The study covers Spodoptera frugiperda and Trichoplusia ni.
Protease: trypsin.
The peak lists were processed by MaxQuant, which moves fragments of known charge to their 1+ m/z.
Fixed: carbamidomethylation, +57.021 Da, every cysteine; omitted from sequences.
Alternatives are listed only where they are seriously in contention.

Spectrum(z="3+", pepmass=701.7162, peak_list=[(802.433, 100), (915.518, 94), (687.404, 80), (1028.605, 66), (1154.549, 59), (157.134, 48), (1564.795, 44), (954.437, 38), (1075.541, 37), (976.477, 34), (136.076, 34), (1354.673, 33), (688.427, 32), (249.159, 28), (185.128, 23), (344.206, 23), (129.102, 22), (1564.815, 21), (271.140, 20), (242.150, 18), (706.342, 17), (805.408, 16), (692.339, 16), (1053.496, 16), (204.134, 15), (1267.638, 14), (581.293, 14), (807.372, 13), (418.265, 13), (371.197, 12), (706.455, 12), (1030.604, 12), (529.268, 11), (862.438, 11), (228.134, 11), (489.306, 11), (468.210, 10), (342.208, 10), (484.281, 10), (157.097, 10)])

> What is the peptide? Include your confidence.
LYDGTGVVGNVLIDPTATIGK (99%)

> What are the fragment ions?
129.102,y1-H2O
136.076,Y immonium
157.097,internal GV
204.134,y2
249.159,a2
271.140,internal VGN
344.206,y7++
418.265,y4
484.281,internal PTATI
489.306,y5
687.404,y7
706.342,b7
802.433,y8
805.408,b8
862.438,b9
915.518,y9
976.477,b10
1028.605,y10
1075.541,b11

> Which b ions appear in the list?
b7, b8, b9, b10 and b11.

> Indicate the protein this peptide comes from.
mannose-1-phosphate guanylyltransferase (SFRICE_012171, A0A2H1VWN8, Spodoptera frugiperda), residues 253 to 273.

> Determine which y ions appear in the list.
y2, y4, y5, y7, y8, y9 and y10.

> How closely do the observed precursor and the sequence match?
Calc. m/z 701.7159, error +0.4 ppm.